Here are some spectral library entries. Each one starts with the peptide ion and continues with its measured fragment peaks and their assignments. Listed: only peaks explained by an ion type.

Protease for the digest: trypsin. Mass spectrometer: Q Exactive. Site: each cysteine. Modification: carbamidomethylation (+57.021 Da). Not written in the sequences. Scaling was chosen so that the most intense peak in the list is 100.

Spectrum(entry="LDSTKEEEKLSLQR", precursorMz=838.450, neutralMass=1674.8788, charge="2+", data=[(175.120, 28, "y1+"), (201.124, 10, "a2+"), (212.140, 8, "internal TK-H2O"), (229.119, 27, "b2+"), (230.150, 16, "internal TK"), (298.141, 7, "b3-H2O+"), (303.178, 7, "y2+"), (316.151, 7, "b3+"), (399.189, 8, "b4-H2O+"), (416.263, 6, "y3+"), (503.294, 32, "y4+"), (616.380, 30, "y5+"), (656.323, 6, "b6-H2O+"), (674.338, 9, "b6+"), (744.477, 36, "y6+"), (803.375, 3, "b7+"), (829.942, 5, "precursor-NH3++"), (855.496, 4, "y7-H2O+"), (873.513, 37, "y7+"), (1002.559, 63, "y8+"), (1113.594, 12, "y9-H2O+"), (1114.580, 9, "y9-NH3+"), (1131.603, 100, "y9+"), (1259.704, 63, "y10+"), (1360.750, 13, "y11+"), (1447.776, 51, "y12+"), (1562.807, 21, "y13+"), (1675.884, 64, "precursor+")])
How sure: confident

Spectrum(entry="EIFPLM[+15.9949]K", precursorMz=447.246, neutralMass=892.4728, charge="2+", data=[(120.082, 100, "immonium F"), (129.103, 19, "y1-H2O+"), (130.087, 5, "y1-NH3+"), (147.113, 5, "y1+"), (183.150, 7, "internal PL-CO"), (211.145, 9, "internal PL"), (215.140, 33, "a2+"), (217.135, 4, "internal FP-CO"), (225.124, 2, "b2-H2O+"), (230.151, 13, "y2-CH4SO+"), (243.135, 3, "b2+"), (245.129, 5, "internal FP"), (294.150, 16, "y2+"), (343.236, 4, "y3-CH4SO+"), (407.234, 6, "y3+"), (440.288, 22, "y4-CH4SO+"), (504.287, 25, "y4+"), (587.357, 8, "y5-CH4SO+"), (651.357, 4, "y5+")])
How sure: confident

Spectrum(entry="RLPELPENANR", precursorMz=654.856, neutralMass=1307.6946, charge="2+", data=[(112.087, 6, "immonium R-NH3"), (157.109, 5, "y1-H2O+"), (158.093, 3, "y1-NH3+"), (175.119, 10, "y1+"), (242.198, 5, "a2+"), (253.167, 2, "b2-NH3+"), (270.193, 5, "b2+"), (341.146, 3, "internal PEN"), (474.244, 4, "y4+"), (496.290, 7, "b4+"), (609.375, 9, "b5+"), (700.342, 6, "y6+"), (813.430, 5, "y7+"), (835.466, 3, "b7+"), (949.513, 2, "b8+"), (1039.517, 19, "y9+"), (1152.598, 6, "y10+"), (1308.703, 100, "precursor+")])
How sure: confident

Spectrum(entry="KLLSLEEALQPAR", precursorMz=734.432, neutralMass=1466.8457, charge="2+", data=[(102.056, 18, "immonium E"), (158.093, 31, "y1-NH3+"), (175.119, 35, "y1+"), (326.182, 19, "y3-NH3+"), (343.208, 34, "y3+"), (655.391, 29, "y6+"), (784.432, 29, "y7+"), (913.478, 55, "y8+"), (1026.554, 34, "y9+"), (1113.593, 91, "y10+"), (1226.676, 100, "y11+"), (1339.768, 40, "y12+")])
How sure: confident